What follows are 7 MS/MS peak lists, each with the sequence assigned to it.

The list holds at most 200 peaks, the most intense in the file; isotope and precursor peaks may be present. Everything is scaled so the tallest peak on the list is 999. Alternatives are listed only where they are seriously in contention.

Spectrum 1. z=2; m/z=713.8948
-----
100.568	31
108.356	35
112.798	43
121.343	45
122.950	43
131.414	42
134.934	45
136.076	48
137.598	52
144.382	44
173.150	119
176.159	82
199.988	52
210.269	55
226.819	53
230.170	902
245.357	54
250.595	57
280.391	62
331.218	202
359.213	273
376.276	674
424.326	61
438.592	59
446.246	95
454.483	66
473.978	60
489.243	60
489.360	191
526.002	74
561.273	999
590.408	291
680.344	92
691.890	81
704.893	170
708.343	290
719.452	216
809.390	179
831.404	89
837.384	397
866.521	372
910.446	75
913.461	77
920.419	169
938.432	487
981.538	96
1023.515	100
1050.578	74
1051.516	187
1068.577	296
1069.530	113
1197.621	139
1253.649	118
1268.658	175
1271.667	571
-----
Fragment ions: 561.273 b3, 230.170 intact tag, 376.276 y1, 938.432 b6, 837.384 b5, 866.521 y5, 1068.577 y7, 590.408 y3, 708.343 b4, 359.213 b1, 719.452 y4, 331.218 a1, 489.360 y2, 1051.516 b7, 809.390 a5, 704.893 p-H2O(2+), 920.419 b6-H2O, 1023.515 a7, 981.538 y6, 446.246 b2, 680.344 a4, 1050.578 y7-H2O
Proposed peptides: {"(tmt)-ESDFETIK(tmt)": "99%"}
Intensity explained: 71%; Backbone bonds with an ion: 7 of 7; Measured neutral mass: 1425.775 Da; Order not shown by the fragments: none

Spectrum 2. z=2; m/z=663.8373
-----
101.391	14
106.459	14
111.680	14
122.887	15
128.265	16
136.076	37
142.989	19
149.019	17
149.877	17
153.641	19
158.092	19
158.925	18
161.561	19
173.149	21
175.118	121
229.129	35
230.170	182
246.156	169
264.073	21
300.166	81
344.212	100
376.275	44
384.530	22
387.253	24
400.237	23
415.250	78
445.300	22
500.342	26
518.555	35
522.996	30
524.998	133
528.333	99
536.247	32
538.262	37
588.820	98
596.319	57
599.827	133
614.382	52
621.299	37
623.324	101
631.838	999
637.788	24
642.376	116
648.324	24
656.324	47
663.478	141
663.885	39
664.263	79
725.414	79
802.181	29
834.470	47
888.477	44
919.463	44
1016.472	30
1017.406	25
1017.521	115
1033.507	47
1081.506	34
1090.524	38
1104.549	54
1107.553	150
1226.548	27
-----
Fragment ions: 631.838 p-CH4SO(2+), 230.170 intact tag, 246.156 y2, 175.118 y1, 642.376 b4, 1017.521 b7-CH4SO, 344.212 b1, 528.333 b3, 725.414 b5-CH4SO, 415.250 b2, 614.382 a4, 919.463 y8-CH4SO, 888.477 b6-CH4SO, 538.262 y4, 621.299 y5-CH4SO, 136.076 imm. Y, 229.129 y2-NH3, 1081.506 b7, 500.342 a3, 387.253 a2, 158.092 y1-NH3
Proposed peptides: {"(tmt)-NALNM(ox)YEAR": "99%"}
Intensity explained: 57%; Backbone bonds with an ion: 7 of 8; Measured neutral mass: 1325.660 Da; Order not shown by the fragments: Y6-E7

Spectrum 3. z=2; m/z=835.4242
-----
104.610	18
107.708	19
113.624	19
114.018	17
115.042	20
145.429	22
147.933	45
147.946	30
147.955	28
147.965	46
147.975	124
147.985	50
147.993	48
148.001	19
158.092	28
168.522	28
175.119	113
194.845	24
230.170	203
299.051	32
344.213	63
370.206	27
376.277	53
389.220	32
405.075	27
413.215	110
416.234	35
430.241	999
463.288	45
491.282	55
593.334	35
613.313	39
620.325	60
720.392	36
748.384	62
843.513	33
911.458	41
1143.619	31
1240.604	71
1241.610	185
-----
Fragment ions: 430.241 y4, 230.170 intact tag, 175.119 y1, 413.215 y4-NH3, 1240.604 b8, 344.213 b1, 748.384 b4, 620.325 b3, 491.282 b2, 463.288 a2, 720.392 a4, 158.092 y1-NH3
Proposed peptides: {"(tmt)-NFEQYTLDPGTR": "99%"}
Intensity explained: 62%; Backbone bonds with an ion: 6 of 11; Measured neutral mass: 1668.834 Da; Order not shown by the fragments: Y5-D8, P9-T11

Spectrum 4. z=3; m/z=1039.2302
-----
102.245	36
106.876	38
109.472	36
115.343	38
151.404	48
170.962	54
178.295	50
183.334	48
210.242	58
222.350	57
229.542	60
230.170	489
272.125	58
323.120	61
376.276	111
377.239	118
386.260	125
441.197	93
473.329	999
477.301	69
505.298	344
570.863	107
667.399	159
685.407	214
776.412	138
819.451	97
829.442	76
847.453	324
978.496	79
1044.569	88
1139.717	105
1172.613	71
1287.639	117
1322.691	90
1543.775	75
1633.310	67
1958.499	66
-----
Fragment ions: 473.329 y2, 230.170 intact tag, 505.298 b2, 847.453 b6, 685.407 y4, 667.399 y4-H2O, 776.412 b5, 377.239 b1, 1287.639 b10, 376.276 y1, 1139.717 y6, 819.451 a6, 441.197 int(PVED), 829.442 b6-H2O, 1172.613 b9, 477.301 a2, 272.125 int(PSS)
Proposed peptides: {"(tmt)-FQPSSAPVEDSVSSTVEPK(tmt)PDPK(tmt)": "90%"}
Intensity explained: 74%; Backbone bonds with an ion: 10 of 22; Measured neutral mass: 3114.669 Da; Order not shown by the fragments: P3-S5, P7-E9, S11-E17, P18-K19, P20-D21

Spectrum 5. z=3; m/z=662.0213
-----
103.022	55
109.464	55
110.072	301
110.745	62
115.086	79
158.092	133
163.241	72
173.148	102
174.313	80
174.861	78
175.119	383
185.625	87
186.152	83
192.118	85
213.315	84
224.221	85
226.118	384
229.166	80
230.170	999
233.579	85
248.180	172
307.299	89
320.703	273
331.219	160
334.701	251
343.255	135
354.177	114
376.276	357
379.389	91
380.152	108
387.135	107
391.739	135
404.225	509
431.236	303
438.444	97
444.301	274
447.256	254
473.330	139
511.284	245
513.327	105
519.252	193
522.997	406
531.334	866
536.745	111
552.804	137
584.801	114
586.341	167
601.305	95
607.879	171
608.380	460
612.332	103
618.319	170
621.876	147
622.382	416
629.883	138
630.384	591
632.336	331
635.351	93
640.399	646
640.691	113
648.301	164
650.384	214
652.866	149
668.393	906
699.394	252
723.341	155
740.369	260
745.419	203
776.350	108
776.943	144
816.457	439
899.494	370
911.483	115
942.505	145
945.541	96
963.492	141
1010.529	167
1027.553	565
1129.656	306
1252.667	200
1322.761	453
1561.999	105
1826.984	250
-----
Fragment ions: 230.170 intact tag, 668.393 b4, 531.334 b3, 640.399 a4, 1027.553 y9-CH4SO, 404.225 y3, 816.457 y7, 175.119 y1, 899.494 y8-CH4SO, 632.336 y5, 110.072 imm. H, 444.301 b2, 447.256 b6(2+), 334.701 b4(2+), 511.284 b7(2+), 650.384 b4-H2O, 745.419 y6, 1252.667 y11-CH4SO, 519.252 y4, 331.219 b1, 963.492 y8, 158.092 y1-NH3, 354.177 int(PQQ), 584.801 b8(2+), 640.691 p-CH4SO(3+), 513.327 b3-H2O, 601.305 y10-H2O(2+)
Proposed peptides: {"(tmt)-TLSHPQQM(ox)ALLDQTR": "99%"}
Intensity explained: 49%; Backbone bonds with an ion: 12 of 14; Measured neutral mass: 1983.042 Da; Order not shown by the fragments: P5-Q6, Q13-T14

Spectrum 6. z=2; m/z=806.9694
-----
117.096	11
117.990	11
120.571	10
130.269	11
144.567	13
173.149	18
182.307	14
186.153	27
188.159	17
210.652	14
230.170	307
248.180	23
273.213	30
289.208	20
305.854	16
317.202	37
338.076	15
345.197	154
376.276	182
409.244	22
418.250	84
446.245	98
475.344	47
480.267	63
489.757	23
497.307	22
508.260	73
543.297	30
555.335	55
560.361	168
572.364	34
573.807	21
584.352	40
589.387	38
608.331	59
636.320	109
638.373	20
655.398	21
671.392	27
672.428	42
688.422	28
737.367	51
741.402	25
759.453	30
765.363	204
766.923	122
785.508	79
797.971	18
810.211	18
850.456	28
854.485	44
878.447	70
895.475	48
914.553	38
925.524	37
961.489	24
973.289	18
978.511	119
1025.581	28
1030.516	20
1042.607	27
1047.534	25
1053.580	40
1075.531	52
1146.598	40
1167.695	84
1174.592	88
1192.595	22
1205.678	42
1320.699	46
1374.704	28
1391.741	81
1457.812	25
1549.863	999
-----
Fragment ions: 230.170 intact tag, 376.276 y1, 560.361 y3, 446.245 b2, 1167.695 y9, 418.250 a2, 854.485 b6, 1053.580 b8, 584.352 y9(2+), 925.524 b7, 317.202 b1, 759.453 y5, 543.297 b3, 1025.581 a8, 688.422 y4, 671.392 y4-NH3, 741.402 b5, 409.244 int(PPTL), 289.208 a1, 797.971 p-H2O(2+)
Proposed peptides: {"(tmt)-SEPPTLAQPSK(tmt)": "99%"}
Intensity explained: 29%; Backbone bonds with an ion: 8 of 10; Measured neutral mass: 1611.924 Da; Order not shown by the fragments: P4-T5, P9-S10

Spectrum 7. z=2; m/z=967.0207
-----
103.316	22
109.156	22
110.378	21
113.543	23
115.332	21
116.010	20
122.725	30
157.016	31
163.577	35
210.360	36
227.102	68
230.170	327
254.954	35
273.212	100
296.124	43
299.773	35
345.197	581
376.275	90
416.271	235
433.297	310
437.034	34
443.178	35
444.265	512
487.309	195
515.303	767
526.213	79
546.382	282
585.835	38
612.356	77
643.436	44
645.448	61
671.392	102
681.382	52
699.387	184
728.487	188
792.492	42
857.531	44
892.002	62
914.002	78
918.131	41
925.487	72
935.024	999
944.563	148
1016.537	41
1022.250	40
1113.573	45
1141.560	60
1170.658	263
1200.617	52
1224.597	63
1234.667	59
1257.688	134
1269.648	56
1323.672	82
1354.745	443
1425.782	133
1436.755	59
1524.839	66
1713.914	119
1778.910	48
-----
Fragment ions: 935.024 p-CH4SO(2+), 515.303 b3, 345.197 b1, 444.265 b2, 1354.745 y11-CH4SO, 230.170 intact tag, 433.297 y2, 546.382 y3, 1170.658 y9-CH4SO, 416.271 a2, 487.309 a3, 728.487 y5-CH4SO, 699.387 b5, 944.563 y7-CH4SO, 1257.688 y10-CH4SO, 1425.782 y12-CH4SO, 671.392 a5, 376.275 y1, 1323.672 b11-CH4SO, 612.356 b4, 925.487 b7, 227.102 int(PE), 1524.839 y13-CH4SO, 1224.597 b10-CH4SO, 645.448 y4, 1141.560 b9, 1234.667 y9, 1436.755 b12-CH4SO, 681.382 b5-H2O, 857.531 y6-CH4SO, 792.492 y5, 443.178 int(PESE)
Proposed peptides: {"(tmt)-DVAPSPESEM(ox)VLGK(tmt)": "99%"}
Intensity explained: 84%; Backbone bonds with an ion: 11 of 13; Measured neutral mass: 1932.027 Da; Order not shown by the fragments: P6-E7, S8-E9

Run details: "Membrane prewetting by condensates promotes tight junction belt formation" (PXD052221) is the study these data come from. Taxon: Canis lupus familiaris. Proteins were subjected to digestion with trypsin. Analysis was carried out on Orbitrap Fusion Lumos.